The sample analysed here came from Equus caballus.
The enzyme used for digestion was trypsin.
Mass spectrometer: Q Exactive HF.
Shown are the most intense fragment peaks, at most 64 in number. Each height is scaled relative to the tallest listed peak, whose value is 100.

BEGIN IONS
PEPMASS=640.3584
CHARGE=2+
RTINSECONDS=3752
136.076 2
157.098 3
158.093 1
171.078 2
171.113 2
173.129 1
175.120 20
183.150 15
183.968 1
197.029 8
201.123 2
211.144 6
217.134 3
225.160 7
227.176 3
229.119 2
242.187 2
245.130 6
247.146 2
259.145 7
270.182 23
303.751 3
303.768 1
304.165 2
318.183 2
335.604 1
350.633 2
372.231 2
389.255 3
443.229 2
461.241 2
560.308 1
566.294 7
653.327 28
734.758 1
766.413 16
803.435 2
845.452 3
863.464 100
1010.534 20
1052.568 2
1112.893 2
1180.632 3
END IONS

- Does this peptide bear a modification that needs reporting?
  No modifications to list.

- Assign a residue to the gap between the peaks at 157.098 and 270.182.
  A difference of 113.084 is observed; it matches leucine or isoleucine (L/I), residue mass 113.084.

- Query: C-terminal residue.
  It is arginine (R).

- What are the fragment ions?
  136.076  Imm-Y
157.098  b2
158.093  y1-NH3
171.113  int GI
173.129  int IS-CO
175.120  y1
183.150  int PI-CO
201.123  int IS
211.144  int PI
217.134  int FP-CO
229.119  int VE
242.187  a3
245.130  int FP
270.182  b3
304.165  y2
318.183  int GIF
461.241  int PISY
560.308  int PISYV
566.294  y4
653.327  y5
766.413  y6
845.452  y7-H2O
863.464  y7
1010.534  y8
1180.632  y10

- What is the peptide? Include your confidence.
  * VGIFPISYVER: high

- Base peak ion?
  The peak at m/z 863.464 belongs to y7, i.e. the last 7 residues (PISYVER), charge 1+.

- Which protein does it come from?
  Sorbin and SH3 domain containing 2 (SORBS2, A0A3Q2H6X9), residues 1011 to 1021.

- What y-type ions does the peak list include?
  y1, y2, y4, y5, y6, y7, y8 and y10.

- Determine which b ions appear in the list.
  b2 and b3.